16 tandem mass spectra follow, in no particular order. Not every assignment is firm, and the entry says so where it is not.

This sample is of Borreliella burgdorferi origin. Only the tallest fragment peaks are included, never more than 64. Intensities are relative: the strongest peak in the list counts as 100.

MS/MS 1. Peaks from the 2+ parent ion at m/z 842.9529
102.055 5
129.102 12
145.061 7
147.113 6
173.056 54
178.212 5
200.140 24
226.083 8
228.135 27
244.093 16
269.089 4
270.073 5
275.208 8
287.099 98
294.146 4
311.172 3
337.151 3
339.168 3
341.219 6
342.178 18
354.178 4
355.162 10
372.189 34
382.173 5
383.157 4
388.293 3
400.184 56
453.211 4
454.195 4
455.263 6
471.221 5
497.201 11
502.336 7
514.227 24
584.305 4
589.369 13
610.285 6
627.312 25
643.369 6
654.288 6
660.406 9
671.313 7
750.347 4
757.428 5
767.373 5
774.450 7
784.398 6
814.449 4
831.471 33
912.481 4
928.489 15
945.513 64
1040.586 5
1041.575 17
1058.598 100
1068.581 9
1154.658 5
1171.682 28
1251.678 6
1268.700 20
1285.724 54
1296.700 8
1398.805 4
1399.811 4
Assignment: (ac)-EN(deam)INILNGNASNLKK (0.90)
Elemental formula: C71H121N21O26 | Monoisotopic mass: 1683.8792 Da | Precursor error: +7.2 ppm
Ions assigned: imm. E = 102.055, y1-H2O = 129.102, y1 = 147.113, int IN-CO = 200.140, int IN = 228.135, y2 = 275.208, int INI = 341.219, y3 = 388.293, int NILN = 455.263, y4 = 502.336, y5 = 589.369, y12^2 = 643.369, y6 = 660.406, y14^2 = 757.428, y7 = 774.450, y8-NH3 = 814.449, y8 = 831.471, y9-NH3 = 928.489, y9 = 945.513, y10-H2O = 1040.586, y10-NH3 = 1041.575, y10 = 1058.598, y11-NH3 = 1154.658, y11 = 1171.682, y12-NH3 = 1268.700, y12 = 1285.724, y13 = 1398.805, y13 isotope = 1399.811

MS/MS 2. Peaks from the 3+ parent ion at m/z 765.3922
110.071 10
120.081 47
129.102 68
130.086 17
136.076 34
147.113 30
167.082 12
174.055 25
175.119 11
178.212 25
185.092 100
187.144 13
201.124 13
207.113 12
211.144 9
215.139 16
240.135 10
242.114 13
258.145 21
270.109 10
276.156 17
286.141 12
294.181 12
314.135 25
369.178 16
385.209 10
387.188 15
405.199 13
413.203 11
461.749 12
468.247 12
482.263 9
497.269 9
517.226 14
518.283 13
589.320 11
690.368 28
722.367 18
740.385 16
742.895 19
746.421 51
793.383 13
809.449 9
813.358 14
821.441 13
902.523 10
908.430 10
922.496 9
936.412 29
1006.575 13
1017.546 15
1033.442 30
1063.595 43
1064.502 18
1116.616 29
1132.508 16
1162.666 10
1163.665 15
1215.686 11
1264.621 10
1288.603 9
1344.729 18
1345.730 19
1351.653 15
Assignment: unknown

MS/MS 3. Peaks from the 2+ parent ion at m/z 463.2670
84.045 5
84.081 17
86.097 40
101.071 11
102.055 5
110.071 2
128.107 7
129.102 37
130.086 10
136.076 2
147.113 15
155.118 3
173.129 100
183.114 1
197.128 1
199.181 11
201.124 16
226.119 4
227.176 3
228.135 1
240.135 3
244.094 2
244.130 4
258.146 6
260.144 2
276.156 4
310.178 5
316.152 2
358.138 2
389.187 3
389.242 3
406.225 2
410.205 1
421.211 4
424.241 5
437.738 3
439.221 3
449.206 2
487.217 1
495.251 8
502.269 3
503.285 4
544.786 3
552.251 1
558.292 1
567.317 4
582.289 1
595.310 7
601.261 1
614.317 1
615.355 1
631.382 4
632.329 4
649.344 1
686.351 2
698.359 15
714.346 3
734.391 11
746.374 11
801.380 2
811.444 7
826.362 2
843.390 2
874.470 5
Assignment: (ac)-SKMLIYK at M+1 (0.99)
Elemental formula: C43H73N9O11S | Monoisotopic mass: 923.5150 Da
Ions assigned: imm. K-NH3 = 84.081, imm. L/I = 86.097, a1 = 102.055, y1-H2O = 129.102, y1-NH3 = 130.086, imm. Y = 136.076, y1 = 147.113, b2-H2O = 240.135, b2 = 258.146, y2 = 310.178, b3 = 389.187, b4 = 502.269, b5 = 615.355

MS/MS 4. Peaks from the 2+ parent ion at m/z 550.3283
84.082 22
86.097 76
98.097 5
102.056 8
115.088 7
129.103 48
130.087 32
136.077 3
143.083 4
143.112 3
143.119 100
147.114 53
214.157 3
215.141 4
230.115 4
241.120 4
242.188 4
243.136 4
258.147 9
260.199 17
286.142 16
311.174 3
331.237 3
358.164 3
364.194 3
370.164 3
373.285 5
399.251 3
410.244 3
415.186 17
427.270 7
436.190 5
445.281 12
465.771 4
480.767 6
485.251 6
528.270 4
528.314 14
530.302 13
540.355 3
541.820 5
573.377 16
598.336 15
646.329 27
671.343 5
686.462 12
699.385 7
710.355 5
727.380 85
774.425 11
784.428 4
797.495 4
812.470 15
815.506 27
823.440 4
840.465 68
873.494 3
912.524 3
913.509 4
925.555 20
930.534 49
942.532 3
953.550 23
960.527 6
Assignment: (ac)-DLLTLELLK (0.90)
Elemental formula: C51H90N10O16 | Monoisotopic mass: 1098.6536 Da | Precursor error: -10.5 ppm
Ions assigned: imm. K-NH3 = 84.082, imm. L/I = 86.097, imm. E = 102.056, y1-H2O = 129.103, y1-NH3 = 130.087, y1 = 147.114, int LT = 215.141, y2-H2O = 242.188, a2 = 243.136, y2 = 260.199, y3 = 373.285, b4 = 485.251, p-NH3^2 = 541.820, b5 = 598.336, a6 = 699.385, b6 = 727.380, a7 = 812.470, b7 = 840.465, y8-NH3 = 925.555, b8 = 953.550

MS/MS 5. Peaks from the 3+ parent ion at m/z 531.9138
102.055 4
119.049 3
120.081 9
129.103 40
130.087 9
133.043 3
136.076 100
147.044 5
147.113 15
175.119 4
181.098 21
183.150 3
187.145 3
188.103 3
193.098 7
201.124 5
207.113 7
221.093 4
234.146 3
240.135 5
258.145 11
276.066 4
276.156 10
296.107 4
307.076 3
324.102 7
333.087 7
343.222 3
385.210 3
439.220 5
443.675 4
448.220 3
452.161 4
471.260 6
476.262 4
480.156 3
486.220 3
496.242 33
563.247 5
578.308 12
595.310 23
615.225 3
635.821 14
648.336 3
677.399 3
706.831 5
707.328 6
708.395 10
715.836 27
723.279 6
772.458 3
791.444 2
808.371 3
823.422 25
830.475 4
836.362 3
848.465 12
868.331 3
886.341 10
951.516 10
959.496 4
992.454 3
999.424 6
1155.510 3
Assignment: YC(cam)DGFKDIVGYEK (0.99)
Elemental formula: C72H104N16O23S | Monoisotopic mass: 1592.7181 Da | Precursor error: +0.9 ppm
Ions assigned: imm. E = 102.055, imm. F = 120.081, y1-H2O = 129.103, y1-NH3 = 130.087, imm. C(cam) = 133.043, imm. Y = 136.076, y1 = 147.113, int GY-CO = 193.098, int GY = 221.093, y2-H2O = 258.145, int C(cam)D = 276.066, y2 = 276.156, a2 = 296.107, b2 = 324.102, int C(cam)DG = 333.087, int DIVG = 385.210, y3 = 439.220, b7^2 = 443.675, int DGFK = 448.220, y8^2 = 476.262, int C(cam)DGF = 480.156, y4 = 496.242, y10^2 = 578.308, y5 = 595.310, y11^2 = 635.821, y12-H2O^2 = 706.831, y12-NH3^2 = 707.328, y6 = 708.395, y12^2 = 715.836, y7 = 823.422, b7-H2O = 868.331, b7 = 886.341, y8 = 951.516, b8 = 999.424, b10 = 1155.510

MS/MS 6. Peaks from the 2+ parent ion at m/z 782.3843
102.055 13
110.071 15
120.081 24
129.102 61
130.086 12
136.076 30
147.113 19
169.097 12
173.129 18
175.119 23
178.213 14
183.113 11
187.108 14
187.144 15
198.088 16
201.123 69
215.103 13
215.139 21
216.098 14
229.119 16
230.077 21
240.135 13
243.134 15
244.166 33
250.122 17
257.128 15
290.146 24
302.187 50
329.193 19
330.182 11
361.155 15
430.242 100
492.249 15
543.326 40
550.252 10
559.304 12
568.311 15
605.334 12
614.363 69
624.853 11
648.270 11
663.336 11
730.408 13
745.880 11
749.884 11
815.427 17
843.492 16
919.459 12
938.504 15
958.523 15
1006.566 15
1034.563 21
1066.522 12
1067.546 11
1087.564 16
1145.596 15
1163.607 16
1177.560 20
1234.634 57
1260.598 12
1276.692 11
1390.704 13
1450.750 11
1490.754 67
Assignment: no reliable match

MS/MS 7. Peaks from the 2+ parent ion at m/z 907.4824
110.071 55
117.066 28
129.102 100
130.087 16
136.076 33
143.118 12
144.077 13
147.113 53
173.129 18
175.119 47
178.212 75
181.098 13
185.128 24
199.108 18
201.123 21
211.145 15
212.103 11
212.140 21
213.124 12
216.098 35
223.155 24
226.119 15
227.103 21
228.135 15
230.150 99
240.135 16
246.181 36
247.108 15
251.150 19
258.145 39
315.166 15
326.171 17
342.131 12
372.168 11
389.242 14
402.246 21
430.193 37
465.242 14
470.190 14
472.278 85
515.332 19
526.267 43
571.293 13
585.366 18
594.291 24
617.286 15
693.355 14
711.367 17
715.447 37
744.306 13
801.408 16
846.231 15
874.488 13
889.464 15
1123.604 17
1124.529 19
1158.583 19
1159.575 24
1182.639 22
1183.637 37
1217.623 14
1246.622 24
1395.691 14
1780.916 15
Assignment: unknown

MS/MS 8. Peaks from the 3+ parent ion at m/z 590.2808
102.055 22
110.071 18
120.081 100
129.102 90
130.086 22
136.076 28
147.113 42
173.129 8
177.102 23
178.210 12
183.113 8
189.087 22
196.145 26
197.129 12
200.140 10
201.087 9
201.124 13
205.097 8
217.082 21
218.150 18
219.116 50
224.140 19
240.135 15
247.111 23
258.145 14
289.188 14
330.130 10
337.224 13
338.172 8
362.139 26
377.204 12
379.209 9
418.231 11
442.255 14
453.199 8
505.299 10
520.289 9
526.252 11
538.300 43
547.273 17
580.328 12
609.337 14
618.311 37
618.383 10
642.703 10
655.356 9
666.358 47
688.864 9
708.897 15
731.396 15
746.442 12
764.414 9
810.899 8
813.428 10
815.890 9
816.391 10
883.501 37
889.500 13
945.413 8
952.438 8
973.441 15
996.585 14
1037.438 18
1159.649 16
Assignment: M(ox)DEFRDLNIAEEAAK at M+1 (0.99)
Elemental formula: C74H118N20O28S | Monoisotopic mass: 1766.8145 Da
Ions assigned: imm. E = 102.055, imm. F = 120.081, y1-H2O = 129.102, y1-NH3 = 130.086, y1 = 147.113, y2-H2O = 200.140, y2-NH3 = 201.124, y2 = 218.150, y3 = 289.188, int AEE = 330.130, y4 = 418.231, b7-H2O^2 = 453.199, y5 = 547.273, y6 = 618.311, y12^2 = 688.864, y7 = 731.396, y14^2 = 810.899, b8-CH4SO = 973.441, b8 = 1037.438

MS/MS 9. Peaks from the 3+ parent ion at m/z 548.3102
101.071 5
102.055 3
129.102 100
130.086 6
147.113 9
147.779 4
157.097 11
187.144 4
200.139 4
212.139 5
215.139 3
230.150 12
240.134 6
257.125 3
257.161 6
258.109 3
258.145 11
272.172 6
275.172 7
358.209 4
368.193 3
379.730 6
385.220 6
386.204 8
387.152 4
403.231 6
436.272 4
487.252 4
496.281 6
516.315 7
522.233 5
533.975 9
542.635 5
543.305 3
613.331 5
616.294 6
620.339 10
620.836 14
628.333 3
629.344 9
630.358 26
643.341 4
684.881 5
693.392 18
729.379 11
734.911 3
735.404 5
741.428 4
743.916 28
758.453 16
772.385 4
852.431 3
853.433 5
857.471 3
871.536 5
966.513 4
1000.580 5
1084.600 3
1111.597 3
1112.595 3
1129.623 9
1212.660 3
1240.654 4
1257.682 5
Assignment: (ac)-ITKQEEIKNIQQK at M+1 (0.99)
Elemental formula: C71H124N20O24 | Monoisotopic mass: 1640.9097 Da
Ions assigned: imm. Q = 101.071, imm. E = 102.055, y1-H2O = 129.102, y1-NH3 = 130.086, y1 = 147.113, int TK-H2O = 212.139, int TK = 230.150, int QQ = 257.125, y2-H2O = 257.161, int QE = 258.109, y2-NH3 = 258.145, y2 = 275.172, int TKQ = 358.209, int KQE-H2O = 368.193, y6^2 = 379.730, y3-H2O = 385.220, int KQE = 386.204, int QEE = 387.152, y3 = 403.231, y7^2 = 436.272, int TKQE = 487.252, b4-NH3 = 496.281, y4 = 516.315, y5-NH3 = 613.331, y10-NH3^2 = 620.836, y10^2 = 629.344, y5 = 630.358, y11-NH3^2 = 684.881, y11^2 = 693.392, y12-H2O^2 = 734.911, y12-NH3^2 = 735.404, y6-NH3 = 741.428, y12^2 = 743.916, y6 = 758.453, y7 = 871.536, y8 = 1000.580, y9-NH3 = 1112.595, y9 = 1129.623, y10-NH3 = 1240.654, y10 = 1257.682

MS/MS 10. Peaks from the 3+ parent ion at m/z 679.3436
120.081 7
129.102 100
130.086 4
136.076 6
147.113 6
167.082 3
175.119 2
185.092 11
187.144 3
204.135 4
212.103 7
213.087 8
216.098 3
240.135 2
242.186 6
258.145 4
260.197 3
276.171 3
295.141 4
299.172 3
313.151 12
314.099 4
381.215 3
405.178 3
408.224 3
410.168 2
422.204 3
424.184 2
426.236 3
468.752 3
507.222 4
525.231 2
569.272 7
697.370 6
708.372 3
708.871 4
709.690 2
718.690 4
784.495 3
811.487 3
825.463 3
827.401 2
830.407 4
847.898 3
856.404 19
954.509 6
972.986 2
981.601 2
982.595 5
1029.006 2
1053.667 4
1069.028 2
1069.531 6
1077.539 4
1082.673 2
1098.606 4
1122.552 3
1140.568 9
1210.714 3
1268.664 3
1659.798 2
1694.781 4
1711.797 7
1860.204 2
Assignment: no confident match

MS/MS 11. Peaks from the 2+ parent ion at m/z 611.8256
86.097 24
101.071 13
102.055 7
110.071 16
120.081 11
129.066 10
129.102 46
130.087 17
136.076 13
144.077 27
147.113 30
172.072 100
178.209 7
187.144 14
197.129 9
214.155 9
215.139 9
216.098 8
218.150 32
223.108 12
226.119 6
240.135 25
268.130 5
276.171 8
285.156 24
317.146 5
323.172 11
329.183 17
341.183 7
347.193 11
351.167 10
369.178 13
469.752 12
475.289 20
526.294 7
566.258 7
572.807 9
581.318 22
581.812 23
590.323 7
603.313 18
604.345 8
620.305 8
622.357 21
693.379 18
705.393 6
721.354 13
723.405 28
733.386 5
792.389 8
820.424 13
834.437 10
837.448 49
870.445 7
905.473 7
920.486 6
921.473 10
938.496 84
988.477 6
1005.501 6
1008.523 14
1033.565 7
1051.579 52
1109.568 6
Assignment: (ac)-Q(deam)LTNTFKEAK (0.75); alternatively (ac)-QLTNTFKEAK at M+1 (0.15)
The extra dalton could be deamidation or an isotope peak.
Ions assigned (first sequence): imm. L/I = 86.097, imm. E = 102.055, imm. F = 120.081, y1-H2O = 129.102, y1-NH3 = 130.087, y1 = 147.113, int LT-CO = 187.144, int LT-H2O = 197.129, int LT = 215.139, int TN = 216.098, y2 = 218.150, int FK = 276.171, int TNT = 317.146, y3-H2O = 329.183, y3 = 347.193, y8^2 = 469.752, y4 = 475.289, y9^2 = 526.294, p-NH3^2 = 603.313, y5-H2O = 604.345, y5 = 622.357, y6-H2O = 705.393, y6 = 723.405, y7-NH3 = 820.424, y7 = 837.448, y8-H2O = 920.486, y8-NH3 = 921.473, y8 = 938.496, y9-H2O = 1033.565, y9 = 1051.579

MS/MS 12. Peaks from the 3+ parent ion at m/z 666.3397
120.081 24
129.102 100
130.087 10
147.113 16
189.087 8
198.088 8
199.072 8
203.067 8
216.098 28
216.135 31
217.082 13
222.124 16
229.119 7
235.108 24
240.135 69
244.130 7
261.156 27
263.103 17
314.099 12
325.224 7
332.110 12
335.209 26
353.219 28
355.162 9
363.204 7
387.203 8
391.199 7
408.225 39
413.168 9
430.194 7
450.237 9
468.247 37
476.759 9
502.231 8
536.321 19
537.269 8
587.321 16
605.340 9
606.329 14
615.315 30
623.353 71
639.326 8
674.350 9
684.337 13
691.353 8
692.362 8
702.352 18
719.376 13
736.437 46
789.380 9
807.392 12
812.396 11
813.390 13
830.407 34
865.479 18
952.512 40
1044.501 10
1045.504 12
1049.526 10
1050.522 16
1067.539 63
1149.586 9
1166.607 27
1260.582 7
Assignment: (pyro)-EKIDFSQVDSEISKFNK at M+1 (0.99)
Elemental formula: C89H138N22O30 | Monoisotopic mass: 1994.9949 Da
Ions assigned: imm. F = 120.081, y1-H2O = 129.102, y1-NH3 = 130.087, y1 = 147.113, int SE-CO = 189.087, int SQ-H2O = 198.088, int SE-H2O = 199.072, int DS = 203.067, int SQ = 216.098, int SK = 216.135, int SE = 217.082, b2-H2O = 222.124, int ID = 229.119, int FS = 235.108, b2 = 240.135, y2-NH3 = 244.130, y2 = 261.156, int DF = 263.103, int DSE-H2O = 314.099, a3 = 325.224, int DSE = 332.110, b3-H2O = 335.209, b3 = 353.219, int SKF = 363.204, y3-NH3 = 391.199, y3 = 408.225, int SQVD = 430.194, b4-H2O = 450.237, b4 = 468.247, y8^2 = 476.759, y4 = 536.321, a5 = 587.321, y5-H2O = 605.340, y5-NH3 = 606.329, b5 = 615.315, y5 = 623.353, y11-NH3^2 = 639.326, a6 = 674.350, b6-H2O = 684.337, y12^2 = 691.353, b6 = 702.352, y6 = 736.437, b7-H2O = 812.396, b7-H2O isotope = 813.390, b7 = 830.407, y7 = 865.479, y8 = 952.512, b9 = 1044.501, b9 isotope = 1045.504, y9-H2O = 1049.526, y9-NH3 = 1050.522, y9 = 1067.539, y10-NH3 = 1149.586, y10 = 1166.607, b11 = 1260.582

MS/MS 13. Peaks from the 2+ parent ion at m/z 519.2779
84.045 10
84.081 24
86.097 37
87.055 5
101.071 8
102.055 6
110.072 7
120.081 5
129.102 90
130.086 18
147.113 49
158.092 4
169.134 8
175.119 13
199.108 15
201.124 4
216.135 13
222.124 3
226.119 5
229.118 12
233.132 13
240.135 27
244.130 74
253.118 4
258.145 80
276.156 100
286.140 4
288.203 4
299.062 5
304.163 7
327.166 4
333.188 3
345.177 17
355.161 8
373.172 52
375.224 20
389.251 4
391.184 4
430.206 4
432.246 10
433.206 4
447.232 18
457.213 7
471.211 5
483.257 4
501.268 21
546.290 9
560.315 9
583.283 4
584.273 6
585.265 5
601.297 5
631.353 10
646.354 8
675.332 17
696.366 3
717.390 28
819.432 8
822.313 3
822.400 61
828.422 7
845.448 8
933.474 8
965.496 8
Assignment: unknown

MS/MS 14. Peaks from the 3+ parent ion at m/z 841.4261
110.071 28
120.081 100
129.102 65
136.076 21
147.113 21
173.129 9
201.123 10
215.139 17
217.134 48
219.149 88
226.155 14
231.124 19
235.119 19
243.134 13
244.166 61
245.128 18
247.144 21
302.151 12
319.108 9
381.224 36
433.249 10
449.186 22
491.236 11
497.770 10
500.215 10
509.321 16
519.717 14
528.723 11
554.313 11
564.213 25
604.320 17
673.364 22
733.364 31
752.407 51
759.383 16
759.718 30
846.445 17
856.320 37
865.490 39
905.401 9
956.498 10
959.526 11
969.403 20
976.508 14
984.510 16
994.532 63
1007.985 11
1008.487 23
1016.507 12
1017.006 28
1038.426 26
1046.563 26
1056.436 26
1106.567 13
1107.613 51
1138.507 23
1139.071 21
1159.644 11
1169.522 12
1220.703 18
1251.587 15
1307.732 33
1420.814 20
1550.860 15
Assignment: FVPFGM(ox)DYELSLLEINEKHPK (0.99)
Elemental formula: C117H176N26O34S | Monoisotopic mass: 2521.2563 Da | Precursor error: +0.1 ppm
Ions assigned: imm. H = 110.071, imm. F = 120.081, y1-H2O = 129.102, imm. Y = 136.076, y1 = 147.113, int LS-CO = 173.129, int LS = 201.123, int EL-CO = 215.139, int PF-CO = 217.134, a2 = 219.149, y2-H2O = 226.155, int HP = 235.119, int EL = 243.134, y2 = 244.166, int PF = 245.128, b2 = 247.144, int PFG = 302.151, y3 = 381.224, y7^2 = 433.249, int PFGM(ox) = 449.186, y8^2 = 497.770, y4 = 509.321, y9^2 = 554.313, int PFGM(ox)D = 564.213, y6 = 752.407, y19^3 = 759.383, y19^3 isotope = 759.718, y7 = 865.490, y17-CH4SO^2 = 984.510, y8 = 994.532, y17-NH3^2 = 1007.985, y17-NH3^2 isotope = 1008.487, y17^2 = 1016.507, y17^2 isotope = 1017.006, y9 = 1107.613, y10 = 1220.703, y11 = 1307.732, y12 = 1420.814

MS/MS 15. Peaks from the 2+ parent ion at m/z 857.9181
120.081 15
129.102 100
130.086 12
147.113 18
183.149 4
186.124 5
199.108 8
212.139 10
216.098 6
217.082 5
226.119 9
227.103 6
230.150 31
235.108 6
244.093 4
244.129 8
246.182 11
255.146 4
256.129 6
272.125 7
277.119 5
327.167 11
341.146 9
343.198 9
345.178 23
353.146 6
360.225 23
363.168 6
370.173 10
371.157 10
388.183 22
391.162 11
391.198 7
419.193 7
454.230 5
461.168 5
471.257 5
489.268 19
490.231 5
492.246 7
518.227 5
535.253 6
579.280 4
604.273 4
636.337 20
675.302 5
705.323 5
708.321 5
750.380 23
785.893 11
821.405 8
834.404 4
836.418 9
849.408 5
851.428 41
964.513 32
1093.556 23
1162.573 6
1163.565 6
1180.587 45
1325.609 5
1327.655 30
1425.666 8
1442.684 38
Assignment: (ac)-TKDFSELTNFENVK at M+1 (0.90)
Elemental formula: C76H116N18O27 | Monoisotopic mass: 1712.8257 Da
Ions assigned: imm. F = 120.081, y1-H2O = 129.102, y1-NH3 = 130.086, y1 = 147.113, int TN = 216.098, int SE = 217.082, int FS = 235.108, int EN = 244.093, int KD = 244.129, y2 = 246.182, int FE = 277.119, y3-NH3 = 343.198, y3 = 360.225, int TNF = 363.168, int NFE = 391.162, int KDF = 391.198, y4-H2O = 471.257, y4 = 489.268, int FENV = 490.231, y5 = 636.337, y6 = 750.380, y13^2 = 785.893, y7-NH3 = 834.404, y7 = 851.428, y8 = 964.513, y9 = 1093.556, y10-H2O = 1162.573, y10-NH3 = 1163.565, y10 = 1180.587, y11 = 1327.655, y12-NH3 = 1425.666, y12 = 1442.684

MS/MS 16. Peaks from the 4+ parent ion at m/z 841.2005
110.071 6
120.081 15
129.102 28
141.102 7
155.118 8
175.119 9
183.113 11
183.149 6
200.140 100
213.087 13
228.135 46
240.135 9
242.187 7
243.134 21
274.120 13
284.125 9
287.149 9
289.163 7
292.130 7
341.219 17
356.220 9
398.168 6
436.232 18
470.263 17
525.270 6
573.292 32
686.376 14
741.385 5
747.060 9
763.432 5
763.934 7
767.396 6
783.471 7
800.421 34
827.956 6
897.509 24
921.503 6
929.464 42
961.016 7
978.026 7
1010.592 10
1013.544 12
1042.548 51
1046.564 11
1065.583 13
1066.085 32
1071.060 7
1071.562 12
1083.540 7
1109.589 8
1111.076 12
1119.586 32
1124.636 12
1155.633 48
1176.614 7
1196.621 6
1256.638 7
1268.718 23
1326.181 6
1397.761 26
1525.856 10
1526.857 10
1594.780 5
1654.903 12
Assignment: NILELKADLNPN(deam)ANSVEKEIILENLHFNR (0.98)
Elemental formula: C148H241N41O48 | Monoisotopic mass: 3360.7678 Da | Precursor error: +1.5 ppm
Ions assigned: imm. H = 110.071, imm. F = 120.081, y1 = 175.119, a2 = 200.140, int PN(deam) = 213.087, b2 = 228.135, int LK = 242.187, int LE = 243.134, int PN(deam)A = 284.125, y4^2 = 287.149, y2 = 289.163, b3 = 341.219, int ILE = 356.220, int NPN(deam)A = 398.168, y3 = 436.232, b4 = 470.263, y4 = 573.292, y5 = 686.376, y12^2 = 763.432, y12^2 isotope = 763.934, y6 = 800.421, y13^2 = 827.956, b8 = 897.509, y7 = 929.464, y16^2 = 978.026, b9 = 1010.592, y17^2 = 1013.544, y8 = 1042.548, y18^2 = 1071.060, y18^2 isotope = 1071.562, y19-NH3^2 = 1111.076, y19^2 = 1119.586, b10 = 1124.636, y9 = 1155.633, y20^2 = 1176.614, y10 = 1268.718, y23^2 = 1326.181, y11 = 1397.761, y12 = 1525.856, y12 isotope = 1526.857, y13 = 1654.903